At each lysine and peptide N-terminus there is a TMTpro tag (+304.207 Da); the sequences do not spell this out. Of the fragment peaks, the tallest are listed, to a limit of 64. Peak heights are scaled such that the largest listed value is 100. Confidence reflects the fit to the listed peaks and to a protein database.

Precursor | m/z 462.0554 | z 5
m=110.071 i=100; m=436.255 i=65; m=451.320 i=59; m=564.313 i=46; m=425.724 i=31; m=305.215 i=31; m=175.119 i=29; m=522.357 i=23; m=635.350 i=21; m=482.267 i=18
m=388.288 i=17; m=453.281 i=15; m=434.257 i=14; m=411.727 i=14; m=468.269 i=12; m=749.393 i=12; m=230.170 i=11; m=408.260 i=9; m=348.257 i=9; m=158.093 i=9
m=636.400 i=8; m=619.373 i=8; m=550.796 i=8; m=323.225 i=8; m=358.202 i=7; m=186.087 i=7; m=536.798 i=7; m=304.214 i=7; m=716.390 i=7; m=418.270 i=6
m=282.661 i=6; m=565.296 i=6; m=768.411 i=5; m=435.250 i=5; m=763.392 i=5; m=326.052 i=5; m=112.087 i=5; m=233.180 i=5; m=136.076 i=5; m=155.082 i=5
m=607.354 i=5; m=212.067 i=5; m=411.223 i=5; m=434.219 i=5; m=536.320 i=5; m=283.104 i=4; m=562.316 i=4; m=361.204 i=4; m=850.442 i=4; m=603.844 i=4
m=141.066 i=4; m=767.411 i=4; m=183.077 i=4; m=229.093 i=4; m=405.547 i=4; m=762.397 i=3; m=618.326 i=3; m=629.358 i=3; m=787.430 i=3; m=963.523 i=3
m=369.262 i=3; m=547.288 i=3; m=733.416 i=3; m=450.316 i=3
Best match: RMEELHNQEVQ(+0.98)KR
Estimated confidence: 0.75
Lower-ranked matches: RMEELHN(+0.98)QEVQKR (confidence 0.20)
The site of the modification is ambiguous.
Source protein: Non-POU domain-containing octamer-binding protein (NONO, Q15233) | Observed mass: 2305.241 Da
Assignments, assuming the first: {"110.071": "Imm-H", "112.087": "Imm-R-NH3", "158.093": "y1-NH3", "175.119": "y1", "304.214": "y2(2+)", "305.215": "whole tag", "361.204": "b3(2+)", "405.547": "b7(3+)", "418.270": "y4(2+)", "425.724": "b4(2+)", "482.267": "b5(2+)", "550.796": "b6(2+)", "603.844": "y7(2+)", "850.442": "b4", "963.523": "b5"}

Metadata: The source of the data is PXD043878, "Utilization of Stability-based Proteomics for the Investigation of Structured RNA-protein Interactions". The biological source of the sample is Homo sapiens. Experimental condition: strain: LNCaP; material: nuclear lysate. Digestion of the proteins employed trypsin. Acquired on Orbitrap Exploris 480 with HCD.